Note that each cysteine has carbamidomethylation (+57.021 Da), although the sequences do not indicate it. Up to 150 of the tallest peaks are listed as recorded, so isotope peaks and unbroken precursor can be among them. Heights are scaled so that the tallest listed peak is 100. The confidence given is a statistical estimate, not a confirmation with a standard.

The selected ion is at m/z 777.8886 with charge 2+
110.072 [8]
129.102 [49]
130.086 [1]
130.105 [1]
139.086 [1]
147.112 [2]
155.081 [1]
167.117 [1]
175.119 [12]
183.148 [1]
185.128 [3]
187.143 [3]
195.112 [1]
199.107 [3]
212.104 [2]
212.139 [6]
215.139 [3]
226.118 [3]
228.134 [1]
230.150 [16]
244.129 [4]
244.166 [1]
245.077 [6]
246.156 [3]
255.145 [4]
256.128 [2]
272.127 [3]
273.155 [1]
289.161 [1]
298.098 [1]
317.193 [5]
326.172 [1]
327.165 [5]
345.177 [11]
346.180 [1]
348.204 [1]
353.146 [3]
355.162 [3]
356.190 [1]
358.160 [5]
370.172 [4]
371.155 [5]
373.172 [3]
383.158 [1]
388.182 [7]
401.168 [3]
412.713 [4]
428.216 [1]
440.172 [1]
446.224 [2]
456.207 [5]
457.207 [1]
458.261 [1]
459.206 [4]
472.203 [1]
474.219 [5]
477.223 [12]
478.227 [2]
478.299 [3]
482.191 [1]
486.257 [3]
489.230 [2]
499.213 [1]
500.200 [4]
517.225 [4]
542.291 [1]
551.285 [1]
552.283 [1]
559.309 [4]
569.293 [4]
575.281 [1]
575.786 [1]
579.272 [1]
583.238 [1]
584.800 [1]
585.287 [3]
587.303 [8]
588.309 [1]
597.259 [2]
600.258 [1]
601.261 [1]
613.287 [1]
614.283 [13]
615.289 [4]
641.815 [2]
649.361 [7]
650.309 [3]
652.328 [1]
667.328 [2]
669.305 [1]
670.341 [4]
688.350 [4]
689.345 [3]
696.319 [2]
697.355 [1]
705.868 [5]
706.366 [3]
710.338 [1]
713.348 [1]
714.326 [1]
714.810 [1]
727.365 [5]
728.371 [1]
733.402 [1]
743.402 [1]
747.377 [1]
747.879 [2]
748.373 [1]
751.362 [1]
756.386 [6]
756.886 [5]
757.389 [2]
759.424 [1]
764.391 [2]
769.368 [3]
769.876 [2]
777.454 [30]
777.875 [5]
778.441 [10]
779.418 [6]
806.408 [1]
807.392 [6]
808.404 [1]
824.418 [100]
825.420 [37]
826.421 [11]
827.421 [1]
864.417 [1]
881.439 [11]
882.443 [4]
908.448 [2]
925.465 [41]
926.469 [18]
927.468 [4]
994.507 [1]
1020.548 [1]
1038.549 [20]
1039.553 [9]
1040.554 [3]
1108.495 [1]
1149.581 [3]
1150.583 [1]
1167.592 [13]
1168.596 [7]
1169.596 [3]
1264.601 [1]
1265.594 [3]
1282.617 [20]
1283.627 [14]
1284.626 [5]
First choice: (+43.01)-TKDELTPLHCAAR (confident)
Modified residues: carbamylation on the N-terminus | Molecular formula: C64H107N21O22S | Precursor mass error: +0.4 ppm | Cleavages seen: 11 of 12 | From protein: Ankyrin-1 (ANK1, P16157) | Species: Homo sapiens | Precursor neutral mass: 1553.763 Da | Order not shown by the fragments: T1-K2
Peak labels:
y7: 824.418
y8: 925.465
y7 isotope: 825.420
y11: 1282.617
y9: 1038.549
y8 isotope: 926.469
y11 isotope: 1283.627
y10: 1167.592
y5: 614.283
y4: 477.223
y1: 175.119
y7 2nd isotope: 826.421
y9 isotope: 1039.553
Imm-H: 110.072
b3: 388.182
y10 isotope: 1168.596
y7-NH3: 807.392
internal DE: 245.077
b3-NH3: 371.155
internal DEL: 358.160
y11 2nd isotope: 1284.626
y3: 317.193
y6: 727.365
b3-H2O: 370.172
internal DELT: 459.206
b2-H2O: 255.145
y5 isotope: 615.289
b4: 517.225
y7 2+: 412.713
internal KD: 244.129
y8 2nd isotope: 927.468
b4-NH3: 500.200
y9 2nd isotope: 1040.554
internal PLHCAA: 650.309
internal KDEL: 486.257
y10-H2O: 1149.581
precursor-NH3 2+: 769.368
internal LT: 215.139
internal KDE: 373.172
y10 2nd isotope: 1169.596
y11-NH3: 1265.594
internal TP: 199.107
internal LT-CO: 187.143
internal KDE-H2O: 355.162
y2: 246.156
y8-NH3: 908.448
a4: 489.230
y11 2+: 641.815
y5-NH3: 597.259
b2-NH3: 256.128
y4 isotope: 478.227
precursor-NH3 2+ isotope: 769.876
y6 isotope: 728.371
y10-H2O isotope: 1150.583
y11-H2O: 1264.601
internal PLHCA: 579.272
b4-H2O: 499.213
b5-NH3: 613.287
internal PLH: 348.204
internal HC: 298.098
b2: 273.155
b6-NH3: 714.326
b6-H2O: 713.348
y6-NH3: 710.338
y7 3rd isotope: 827.421
internal HCAA: 440.172
y9-H2O: 1020.548

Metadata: The sample comes from Homo sapiens. Digest: trypsin. Frag. method: HCD.